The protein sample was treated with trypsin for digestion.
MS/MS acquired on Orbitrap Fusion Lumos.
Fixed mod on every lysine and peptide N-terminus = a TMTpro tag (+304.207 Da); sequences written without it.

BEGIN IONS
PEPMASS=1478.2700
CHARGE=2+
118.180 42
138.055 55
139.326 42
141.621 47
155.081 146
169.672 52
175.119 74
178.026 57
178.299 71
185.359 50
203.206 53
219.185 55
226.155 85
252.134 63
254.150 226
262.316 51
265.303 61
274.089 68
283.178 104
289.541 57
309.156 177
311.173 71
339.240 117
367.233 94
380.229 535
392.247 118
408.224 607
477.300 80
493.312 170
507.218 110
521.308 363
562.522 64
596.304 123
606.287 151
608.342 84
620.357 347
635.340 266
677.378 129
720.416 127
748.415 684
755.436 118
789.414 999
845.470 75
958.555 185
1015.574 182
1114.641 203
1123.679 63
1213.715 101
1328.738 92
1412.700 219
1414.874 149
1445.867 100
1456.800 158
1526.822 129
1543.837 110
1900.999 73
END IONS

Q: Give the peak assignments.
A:
| m/z | ion |
|---|---|
| 635.34 | y6 |
| 789.41 | y8 |
| 1412.70 | y15 |
| 392.25 | b1 |
| 620.36 | b3 |
| 677.38 | b4 |
| 748.42 | b5 |
| 845.47 | b6 |
| 958.56 | b7 |
| 1015.57 | b8 |
| 1114.64 | b9 |
| 1213.72 | b10 |
| 1328.74 | b11 |
| 1456.80 | b12 |
| 1543.84 | b13 |
| 720.42 | a5 |
| 155.08 | internal PG |
| 252.13 | internal PPG |
| 254.15 | internal VPG |
| 309.16 | internal PGPG |
| 311.17 | internal GPGV |
| 367.23 | internal PIGV |
| 408.22 | internal PGPGV |
| 521.31 | internal PGPGVI |

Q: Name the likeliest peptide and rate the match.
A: SLDGAPIGVVDQSPPGEGSVPGPGVISY 0.99

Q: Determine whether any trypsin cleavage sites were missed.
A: Missed sites: 0.

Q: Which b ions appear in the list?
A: b1, b3, b4, b5, b6, b7, b8, b9, b10, b11, b12 and b13.

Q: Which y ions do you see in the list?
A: y6, y8 and y15.

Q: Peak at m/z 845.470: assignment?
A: The signal at m/z 845.470 corresponds to b6, namely the first 6 residues (SLDGAP), charge 1+.